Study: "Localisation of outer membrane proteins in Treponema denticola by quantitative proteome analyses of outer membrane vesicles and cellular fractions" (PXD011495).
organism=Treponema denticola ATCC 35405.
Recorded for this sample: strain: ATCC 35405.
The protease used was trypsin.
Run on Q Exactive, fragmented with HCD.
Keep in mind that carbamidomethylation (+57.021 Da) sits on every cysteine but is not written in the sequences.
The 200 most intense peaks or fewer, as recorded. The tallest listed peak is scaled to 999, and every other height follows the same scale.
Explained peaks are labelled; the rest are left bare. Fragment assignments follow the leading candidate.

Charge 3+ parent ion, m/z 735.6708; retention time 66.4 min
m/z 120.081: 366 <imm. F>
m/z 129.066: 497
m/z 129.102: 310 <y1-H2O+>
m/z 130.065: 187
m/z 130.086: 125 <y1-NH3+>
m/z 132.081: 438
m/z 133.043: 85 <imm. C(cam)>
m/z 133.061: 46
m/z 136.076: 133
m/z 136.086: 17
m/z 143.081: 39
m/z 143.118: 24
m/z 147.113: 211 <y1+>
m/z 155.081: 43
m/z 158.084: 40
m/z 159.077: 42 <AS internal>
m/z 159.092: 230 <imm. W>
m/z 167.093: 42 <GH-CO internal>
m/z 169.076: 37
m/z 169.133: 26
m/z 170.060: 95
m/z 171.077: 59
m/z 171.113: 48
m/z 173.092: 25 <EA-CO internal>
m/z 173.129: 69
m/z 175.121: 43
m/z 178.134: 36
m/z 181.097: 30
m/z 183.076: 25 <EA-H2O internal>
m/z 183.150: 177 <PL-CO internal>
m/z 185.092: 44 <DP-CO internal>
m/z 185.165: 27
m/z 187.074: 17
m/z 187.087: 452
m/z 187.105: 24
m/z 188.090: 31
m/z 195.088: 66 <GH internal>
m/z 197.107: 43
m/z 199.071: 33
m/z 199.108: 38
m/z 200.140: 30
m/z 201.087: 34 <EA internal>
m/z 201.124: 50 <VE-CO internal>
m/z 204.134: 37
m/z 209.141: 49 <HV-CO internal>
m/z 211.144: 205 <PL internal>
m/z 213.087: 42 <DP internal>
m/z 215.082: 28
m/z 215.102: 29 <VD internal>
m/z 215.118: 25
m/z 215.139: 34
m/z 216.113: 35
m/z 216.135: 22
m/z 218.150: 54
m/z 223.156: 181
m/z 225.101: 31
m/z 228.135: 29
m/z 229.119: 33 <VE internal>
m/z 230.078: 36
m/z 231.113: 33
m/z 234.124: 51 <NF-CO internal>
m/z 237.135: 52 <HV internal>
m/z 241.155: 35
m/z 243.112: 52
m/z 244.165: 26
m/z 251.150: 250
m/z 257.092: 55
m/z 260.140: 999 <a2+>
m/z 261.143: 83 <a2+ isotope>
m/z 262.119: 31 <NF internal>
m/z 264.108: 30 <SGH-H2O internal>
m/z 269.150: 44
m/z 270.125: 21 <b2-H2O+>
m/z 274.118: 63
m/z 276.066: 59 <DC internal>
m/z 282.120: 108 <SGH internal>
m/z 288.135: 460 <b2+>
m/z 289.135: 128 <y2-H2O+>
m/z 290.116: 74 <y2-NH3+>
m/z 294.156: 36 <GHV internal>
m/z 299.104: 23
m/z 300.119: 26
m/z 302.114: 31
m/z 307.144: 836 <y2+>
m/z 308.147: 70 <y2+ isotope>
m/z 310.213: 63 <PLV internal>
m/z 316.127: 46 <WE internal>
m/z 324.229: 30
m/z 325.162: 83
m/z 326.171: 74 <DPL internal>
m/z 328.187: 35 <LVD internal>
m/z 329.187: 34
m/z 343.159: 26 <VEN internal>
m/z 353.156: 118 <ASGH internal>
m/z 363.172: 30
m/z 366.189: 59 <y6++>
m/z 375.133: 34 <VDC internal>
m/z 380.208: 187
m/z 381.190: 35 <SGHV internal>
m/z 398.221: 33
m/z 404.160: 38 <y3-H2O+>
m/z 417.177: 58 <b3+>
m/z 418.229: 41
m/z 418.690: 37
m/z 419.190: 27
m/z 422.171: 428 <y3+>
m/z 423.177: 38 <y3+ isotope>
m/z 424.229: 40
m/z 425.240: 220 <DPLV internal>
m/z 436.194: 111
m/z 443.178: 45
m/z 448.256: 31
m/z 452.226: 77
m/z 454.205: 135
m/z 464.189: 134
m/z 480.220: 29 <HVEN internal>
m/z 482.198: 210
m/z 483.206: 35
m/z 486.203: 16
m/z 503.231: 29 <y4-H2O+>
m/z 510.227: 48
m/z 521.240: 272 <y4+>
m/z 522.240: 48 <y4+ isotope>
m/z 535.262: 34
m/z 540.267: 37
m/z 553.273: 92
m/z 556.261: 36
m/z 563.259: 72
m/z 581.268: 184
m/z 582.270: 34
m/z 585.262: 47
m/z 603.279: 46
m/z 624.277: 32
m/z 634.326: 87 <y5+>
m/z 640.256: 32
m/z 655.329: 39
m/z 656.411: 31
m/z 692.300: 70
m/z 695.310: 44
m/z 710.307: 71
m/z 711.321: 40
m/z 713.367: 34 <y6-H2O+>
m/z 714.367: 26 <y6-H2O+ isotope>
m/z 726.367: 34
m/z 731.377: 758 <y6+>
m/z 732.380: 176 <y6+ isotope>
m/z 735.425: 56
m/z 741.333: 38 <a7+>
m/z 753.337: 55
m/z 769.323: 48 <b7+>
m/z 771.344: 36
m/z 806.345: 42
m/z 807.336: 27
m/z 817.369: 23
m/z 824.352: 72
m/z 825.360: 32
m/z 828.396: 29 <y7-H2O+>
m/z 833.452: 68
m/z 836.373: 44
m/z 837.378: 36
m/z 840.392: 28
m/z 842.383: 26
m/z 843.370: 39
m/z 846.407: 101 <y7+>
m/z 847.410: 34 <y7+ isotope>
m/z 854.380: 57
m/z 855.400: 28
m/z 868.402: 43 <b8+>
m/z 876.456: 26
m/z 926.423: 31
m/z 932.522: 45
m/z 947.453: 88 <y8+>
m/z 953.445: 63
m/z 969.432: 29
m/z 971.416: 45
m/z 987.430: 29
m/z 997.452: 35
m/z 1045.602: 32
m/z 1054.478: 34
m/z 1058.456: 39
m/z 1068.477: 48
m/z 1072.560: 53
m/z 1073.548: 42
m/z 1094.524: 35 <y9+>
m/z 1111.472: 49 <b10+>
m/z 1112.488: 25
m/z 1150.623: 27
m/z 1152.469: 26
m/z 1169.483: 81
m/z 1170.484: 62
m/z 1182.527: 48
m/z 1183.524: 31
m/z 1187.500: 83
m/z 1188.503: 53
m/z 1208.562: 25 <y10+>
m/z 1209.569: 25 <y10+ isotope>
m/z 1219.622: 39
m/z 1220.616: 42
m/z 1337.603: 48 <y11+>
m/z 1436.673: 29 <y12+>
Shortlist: {"TWEASGHVENFTDPLVDCK": "very high"}
Mods: only the fixed ones
Intensity explained: 52%
Taxon: Treponema denticola